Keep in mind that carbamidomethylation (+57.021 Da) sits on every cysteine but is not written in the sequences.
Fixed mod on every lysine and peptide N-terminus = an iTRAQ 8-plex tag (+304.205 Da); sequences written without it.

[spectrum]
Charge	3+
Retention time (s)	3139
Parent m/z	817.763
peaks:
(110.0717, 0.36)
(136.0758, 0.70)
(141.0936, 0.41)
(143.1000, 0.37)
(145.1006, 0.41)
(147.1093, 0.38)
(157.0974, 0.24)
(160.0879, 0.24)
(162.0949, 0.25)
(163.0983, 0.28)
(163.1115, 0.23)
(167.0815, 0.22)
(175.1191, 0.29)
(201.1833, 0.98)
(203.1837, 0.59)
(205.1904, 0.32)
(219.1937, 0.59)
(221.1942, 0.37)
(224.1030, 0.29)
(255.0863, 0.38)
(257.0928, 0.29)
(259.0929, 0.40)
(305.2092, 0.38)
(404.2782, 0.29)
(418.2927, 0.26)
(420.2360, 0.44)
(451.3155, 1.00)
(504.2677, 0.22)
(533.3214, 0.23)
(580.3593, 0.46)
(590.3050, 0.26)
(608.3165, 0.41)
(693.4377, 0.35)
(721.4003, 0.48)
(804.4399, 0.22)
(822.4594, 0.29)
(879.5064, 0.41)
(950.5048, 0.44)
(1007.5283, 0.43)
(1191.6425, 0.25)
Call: DTSITQGPSFAYGELEK
Match probability: 99%
Not ruled out: none in contention
Monoisotopic mass: 2450.2790 Da; Backbone bonds with an ion: 9 of 16; Stretches of unproven order: T2-S3, T5-Q6, P8-Y12, G13-E14
Matched peaks:
imm Y	136.0758
whole tag	305.2092
b1	420.2360
y1	451.3155
y2	580.3593
b3-H2O	590.3050
b3	608.3165
y3	693.4377
b4	721.4003
b5-H2O	804.4399
y5	879.5064
b6	950.5048
b7	1007.5283

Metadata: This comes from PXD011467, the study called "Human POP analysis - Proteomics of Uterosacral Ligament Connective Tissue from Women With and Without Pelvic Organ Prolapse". Species sampled: Homo sapiens. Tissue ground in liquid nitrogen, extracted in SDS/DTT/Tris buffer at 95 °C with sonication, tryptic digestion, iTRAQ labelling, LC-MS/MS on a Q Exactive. Recorded for this sample: material: uterosacral ligament connective tissue. Enzyme: trypsin. Instrument for these spectra: Q Exactive.